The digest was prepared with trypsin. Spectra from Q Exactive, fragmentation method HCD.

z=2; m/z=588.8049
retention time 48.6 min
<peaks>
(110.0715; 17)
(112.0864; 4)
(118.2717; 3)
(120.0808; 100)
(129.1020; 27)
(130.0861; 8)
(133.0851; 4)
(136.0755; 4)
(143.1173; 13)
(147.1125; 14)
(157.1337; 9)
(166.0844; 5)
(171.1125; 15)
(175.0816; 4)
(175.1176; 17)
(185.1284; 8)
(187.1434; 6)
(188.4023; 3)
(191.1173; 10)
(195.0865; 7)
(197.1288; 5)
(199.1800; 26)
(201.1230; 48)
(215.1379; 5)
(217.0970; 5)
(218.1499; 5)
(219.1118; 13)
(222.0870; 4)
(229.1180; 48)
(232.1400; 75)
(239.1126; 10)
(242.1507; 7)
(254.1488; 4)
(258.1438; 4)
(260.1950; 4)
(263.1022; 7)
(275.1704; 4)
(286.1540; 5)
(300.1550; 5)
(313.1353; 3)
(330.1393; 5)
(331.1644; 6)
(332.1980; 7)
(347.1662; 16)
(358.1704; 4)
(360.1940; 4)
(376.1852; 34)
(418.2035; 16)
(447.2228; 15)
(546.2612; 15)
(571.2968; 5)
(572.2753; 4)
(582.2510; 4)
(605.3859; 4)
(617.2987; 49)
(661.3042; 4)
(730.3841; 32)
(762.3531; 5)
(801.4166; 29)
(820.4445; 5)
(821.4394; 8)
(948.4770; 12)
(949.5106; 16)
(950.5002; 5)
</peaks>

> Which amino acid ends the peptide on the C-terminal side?
The residue is arginine (R).

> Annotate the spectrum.
175.12 -> y1 +R, 232.14 -> y2 +G, 347.17 -> y3 +D, 418.20 -> y4 +A, 546.26 -> y5 +Q, 617.30 -> y6 +A, 730.38 -> y7 +L, 801.42 -> y8 +A, 229.12 -> b2 +DL, 376.19 -> b3 +F, 447.22 -> b4 +A, 330.14 -> y3-NH3, 201.12 -> a2, 157.13 -> internal-AL-CO, 185.13 -> internal-AL, 191.12 -> internal-FA-CO, 219.11 -> internal-FA, 332.20 -> internal-LFA, 112.09 -> immonium R-NH3, 120.08 -> immonium F

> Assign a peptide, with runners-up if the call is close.
DLFALAQADGR
How sure: near certain, 99%
Alternative assignments: n/a

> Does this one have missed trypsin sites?
Zero missed sites.

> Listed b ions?
b2, b3 and b4.

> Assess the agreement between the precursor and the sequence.
Taking 588.8040 as the calculated m/z, the error equals +1.5 ppm.

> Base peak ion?
m/z 120.0808 = immonium F; the immonium ion of phenylalanine.